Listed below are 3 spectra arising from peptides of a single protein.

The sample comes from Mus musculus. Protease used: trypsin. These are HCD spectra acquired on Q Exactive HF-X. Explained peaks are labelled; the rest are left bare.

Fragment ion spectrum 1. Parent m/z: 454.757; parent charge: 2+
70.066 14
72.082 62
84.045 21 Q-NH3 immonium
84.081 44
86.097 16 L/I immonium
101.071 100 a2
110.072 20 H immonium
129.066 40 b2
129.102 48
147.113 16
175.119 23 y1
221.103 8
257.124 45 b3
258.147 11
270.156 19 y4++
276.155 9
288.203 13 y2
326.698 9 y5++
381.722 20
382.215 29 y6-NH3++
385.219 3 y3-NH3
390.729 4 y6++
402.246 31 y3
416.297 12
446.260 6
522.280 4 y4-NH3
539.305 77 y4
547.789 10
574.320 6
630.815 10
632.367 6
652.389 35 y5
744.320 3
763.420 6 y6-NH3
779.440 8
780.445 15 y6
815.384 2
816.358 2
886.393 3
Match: GAQIHNIR
Confidence: 99%

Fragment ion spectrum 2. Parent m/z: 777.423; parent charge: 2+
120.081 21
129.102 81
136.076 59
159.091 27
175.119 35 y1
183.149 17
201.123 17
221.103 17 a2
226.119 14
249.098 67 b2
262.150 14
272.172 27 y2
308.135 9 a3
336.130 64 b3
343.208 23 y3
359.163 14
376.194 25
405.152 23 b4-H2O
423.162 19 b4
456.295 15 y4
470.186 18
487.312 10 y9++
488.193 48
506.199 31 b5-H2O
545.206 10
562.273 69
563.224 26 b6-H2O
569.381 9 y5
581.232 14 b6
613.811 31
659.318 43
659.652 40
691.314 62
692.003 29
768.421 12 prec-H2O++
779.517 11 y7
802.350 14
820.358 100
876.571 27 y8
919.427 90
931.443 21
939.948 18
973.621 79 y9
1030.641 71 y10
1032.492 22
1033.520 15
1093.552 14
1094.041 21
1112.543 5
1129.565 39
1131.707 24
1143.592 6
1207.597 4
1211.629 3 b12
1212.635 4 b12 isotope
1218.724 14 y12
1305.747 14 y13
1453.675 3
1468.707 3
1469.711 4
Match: (pyro)-QHSSTGPPPLLLAPR
Confidence: 99%

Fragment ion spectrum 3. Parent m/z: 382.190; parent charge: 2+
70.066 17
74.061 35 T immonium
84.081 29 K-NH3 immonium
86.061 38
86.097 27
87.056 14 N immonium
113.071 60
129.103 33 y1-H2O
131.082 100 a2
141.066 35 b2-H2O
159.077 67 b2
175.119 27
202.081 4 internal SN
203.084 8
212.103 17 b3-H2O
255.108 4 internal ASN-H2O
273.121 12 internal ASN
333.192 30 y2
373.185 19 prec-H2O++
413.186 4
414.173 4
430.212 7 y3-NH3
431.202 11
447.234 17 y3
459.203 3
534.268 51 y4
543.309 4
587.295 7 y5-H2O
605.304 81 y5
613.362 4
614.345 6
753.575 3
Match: GTASNWK
Confidence: 95%

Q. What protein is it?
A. Transcriptional repressor p66 alpha (Gatad2a, Q8CHY6).

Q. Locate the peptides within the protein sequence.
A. GAQIHNIR (246-253), QHSSTGPPPLLLAPR (254-268), GTASNWK (574-580).

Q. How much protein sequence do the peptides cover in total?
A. 30 of its 629 residues (5%).